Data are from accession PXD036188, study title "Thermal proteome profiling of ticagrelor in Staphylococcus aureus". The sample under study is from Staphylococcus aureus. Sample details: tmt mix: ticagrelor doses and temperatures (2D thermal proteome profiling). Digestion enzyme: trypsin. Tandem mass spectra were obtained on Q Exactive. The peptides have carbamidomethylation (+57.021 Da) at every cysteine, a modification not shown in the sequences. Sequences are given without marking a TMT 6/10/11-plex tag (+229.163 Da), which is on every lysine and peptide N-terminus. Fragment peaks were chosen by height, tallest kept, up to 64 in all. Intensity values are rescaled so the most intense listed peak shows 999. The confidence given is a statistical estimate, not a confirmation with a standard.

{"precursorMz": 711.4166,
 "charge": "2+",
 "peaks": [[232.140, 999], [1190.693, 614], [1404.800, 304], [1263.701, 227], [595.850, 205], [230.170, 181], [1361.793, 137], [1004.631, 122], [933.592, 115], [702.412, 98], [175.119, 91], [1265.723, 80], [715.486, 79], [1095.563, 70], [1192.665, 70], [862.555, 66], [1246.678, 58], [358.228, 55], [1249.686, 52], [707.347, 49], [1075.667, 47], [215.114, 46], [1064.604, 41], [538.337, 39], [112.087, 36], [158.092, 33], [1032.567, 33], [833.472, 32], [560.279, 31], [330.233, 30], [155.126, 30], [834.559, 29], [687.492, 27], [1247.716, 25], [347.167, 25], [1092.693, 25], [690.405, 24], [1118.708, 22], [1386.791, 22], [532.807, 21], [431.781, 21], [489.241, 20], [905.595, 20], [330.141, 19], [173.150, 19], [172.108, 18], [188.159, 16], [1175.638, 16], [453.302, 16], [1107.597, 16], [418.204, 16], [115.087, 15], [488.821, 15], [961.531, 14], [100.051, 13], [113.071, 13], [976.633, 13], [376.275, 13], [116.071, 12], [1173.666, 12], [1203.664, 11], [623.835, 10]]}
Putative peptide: QKFAAADGR - firm, 99%
Elemental formula: C57[13C]8H106N16[15N]2O17
Bond coverage: 8 of 8
Protein: Large ribosomal subunit protein bL31B (rpmE2, P66195)
Organism: Staphylococcus aureus
Observed mass: 1420.819 Da
What each peak is:
immonium R-NH3 112.09
y1-NH3 158.09
y1 175.12
y2-NH3 215.11
tag ion 230.17
y2 232.14
y3-NH3 330.14
a1 330.23
y3 347.17
b1 358.23
y4 418.20
y5 489.24
y8(2+) 532.81
b6(2+) 538.34
y6 560.28
b7(2+) 595.85
a2 687.49
precursor-H2O(2+) 702.41
y7 707.35
b2 715.49
a3 834.56
b3 862.56
a4 905.60
b4 933.59
a5 976.63
b5 1004.63
y8 1064.60
b6 1075.67
b7-NH3 1173.67
b7 1190.69
b8 1247.72